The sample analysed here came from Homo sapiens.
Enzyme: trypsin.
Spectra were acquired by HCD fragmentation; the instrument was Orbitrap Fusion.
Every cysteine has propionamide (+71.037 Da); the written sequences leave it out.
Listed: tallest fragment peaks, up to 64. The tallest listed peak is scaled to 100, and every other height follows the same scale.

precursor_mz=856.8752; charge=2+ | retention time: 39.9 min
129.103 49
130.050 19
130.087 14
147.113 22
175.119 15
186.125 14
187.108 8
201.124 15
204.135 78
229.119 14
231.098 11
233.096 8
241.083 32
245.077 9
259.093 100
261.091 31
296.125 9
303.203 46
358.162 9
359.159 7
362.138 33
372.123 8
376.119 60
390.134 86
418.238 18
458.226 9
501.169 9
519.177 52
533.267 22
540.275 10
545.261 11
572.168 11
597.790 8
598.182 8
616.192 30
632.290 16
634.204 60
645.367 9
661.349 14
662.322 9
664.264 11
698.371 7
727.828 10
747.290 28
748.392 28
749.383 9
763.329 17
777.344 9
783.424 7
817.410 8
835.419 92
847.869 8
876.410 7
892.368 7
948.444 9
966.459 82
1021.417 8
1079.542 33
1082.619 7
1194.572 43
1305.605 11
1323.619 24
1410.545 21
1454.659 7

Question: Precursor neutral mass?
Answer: 1711.736 Da, obtained as 2 × (m/z − 1.00728).

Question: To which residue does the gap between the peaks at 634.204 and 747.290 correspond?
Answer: A gap of 113.086 fits leucine or isoleucine (L/I), residue mass 113.084.

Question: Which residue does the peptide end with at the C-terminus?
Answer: The residue is lysine (K).

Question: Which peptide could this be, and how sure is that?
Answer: (+27.99)-TEMEDLMSSKDDVGK
Confidence in the match: 0.85
Alternatives: none

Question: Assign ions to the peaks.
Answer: y1 (147.113); y2 (204.135); y3 (303.203); y6 (661.349); y7 (748.392); y8 (835.419); y9 (966.459); y10 (1079.542); y10(2+) (540.275); y11 (1194.572); y11(2+) (597.790); y12 (1323.619); y13 (1454.659); y13(2+) (727.828); b1 (130.050); b2 (259.093); b3 (390.134); b4 (519.177); b5 (634.204); b6 (747.290); b12 (1410.545); y1-H2O (129.103); y1-NH3 (130.087); y2-H2O (186.125); y2-NH3 (187.108); y8-H2O (817.410); y9-H2O (948.444); y12-H2O (1305.605); b2-H2O (241.083); b3-H2O (372.123); b4-H2O (501.169); b5-H2O (616.192); a2 (231.098); a3 (362.138); precursor-H2O(2+) (847.869); internal-DL-CO (201.124); internal-DL (229.119); internal-EM-CO (233.096); internal-ED (245.077); internal-EM (261.091); internal-EDL (358.162); internal-KDD (359.159); internal-MED (376.119); internal-KDDV (458.226)

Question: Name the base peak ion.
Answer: m/z 259.093: b2, the first 2 residues (TE), charge 1+.